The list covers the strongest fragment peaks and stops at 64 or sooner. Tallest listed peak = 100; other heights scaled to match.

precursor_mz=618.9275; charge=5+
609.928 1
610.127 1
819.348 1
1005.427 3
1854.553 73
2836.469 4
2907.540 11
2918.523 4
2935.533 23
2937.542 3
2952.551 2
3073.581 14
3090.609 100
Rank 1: RDYLHYIRKYNRFEKRHKNMSVH
Match probability: 60%
Other contenders: other, 40%
Peak annotations: {"2836.469": "b21", "2935.533": "b22", "2918.523": "b22-NH3", "2907.540": "a22", "3090.609": "precursor"}

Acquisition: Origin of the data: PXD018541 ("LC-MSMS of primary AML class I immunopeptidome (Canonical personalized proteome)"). The sample under study is from Homo sapiens. Conditions of this sample: material: leukemic blasts; clinical group: acute myeloid leukemia; extract: MHC class I peptides. Sample preparation did not include digestion with a protease. Spectrometer: Q Exactive HF.